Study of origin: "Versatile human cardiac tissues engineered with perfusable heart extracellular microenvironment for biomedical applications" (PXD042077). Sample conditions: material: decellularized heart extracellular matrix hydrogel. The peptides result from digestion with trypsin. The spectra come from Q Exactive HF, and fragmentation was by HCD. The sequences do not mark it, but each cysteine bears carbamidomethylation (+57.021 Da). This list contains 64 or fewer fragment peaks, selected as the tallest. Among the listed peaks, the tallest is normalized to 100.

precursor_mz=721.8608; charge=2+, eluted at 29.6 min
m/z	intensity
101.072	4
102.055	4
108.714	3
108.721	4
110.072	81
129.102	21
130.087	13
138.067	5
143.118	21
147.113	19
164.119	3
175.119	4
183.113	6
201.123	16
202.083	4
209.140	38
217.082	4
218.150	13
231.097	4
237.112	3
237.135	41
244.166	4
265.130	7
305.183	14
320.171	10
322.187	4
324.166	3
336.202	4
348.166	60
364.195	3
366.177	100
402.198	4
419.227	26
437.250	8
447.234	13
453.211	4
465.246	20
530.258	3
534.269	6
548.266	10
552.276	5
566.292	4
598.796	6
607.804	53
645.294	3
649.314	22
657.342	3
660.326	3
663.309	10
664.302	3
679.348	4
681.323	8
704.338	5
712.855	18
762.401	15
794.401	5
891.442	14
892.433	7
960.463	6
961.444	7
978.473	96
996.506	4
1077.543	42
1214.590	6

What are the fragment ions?
y(1) (147.11), y(2) (218.15), y(3) (305.18), y(4) (419.23), y(5) (548.27), y(6) (649.31), y(7) (762.40), y(8) (891.44), y(9) (978.47), y(10) (1077.54), y(11) (1214.59), y(11)^2 (607.80), y(12)^2 (657.34), b(3) (366.18), b(4) (465.25), b(5) (552.28), b(6) (681.32), b(7) (794.40), y(1)-H2O (129.10), y(1)-NH3 (130.09), y(4)-NH3 (402.20), y(5)-H2O (530.26), y(9)-H2O (960.46), y(9)-NH3 (961.44), y(11)-H2O^2 (598.80), b(3)-H2O (348.17), b(4)-H2O (447.23), b(5)-H2O (534.27), b(6)-H2O (663.31), a(1) (102.06), a(2) (201.12), a(4) (437.25), parent-H2O^2 (712.86), internal NS (202.08), internal VH-CO (209.14), internal SE (217.08), internal TE (231.10), internal VH (237.14), internal HVS (324.17), internal VHV (336.20), internal HVSE (453.21), immonium H (110.07)

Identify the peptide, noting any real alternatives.
  EVHVSEITENSAK 0.99

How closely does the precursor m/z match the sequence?
The deviation from the calculated m/z of 721.8597 is +1.5 ppm.

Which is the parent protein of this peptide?
Collagen alpha-3(VI) chain (COL6A3, A0A8D0XST9), residues 3008 to 3020 (not unique: other genes encoding it, 43).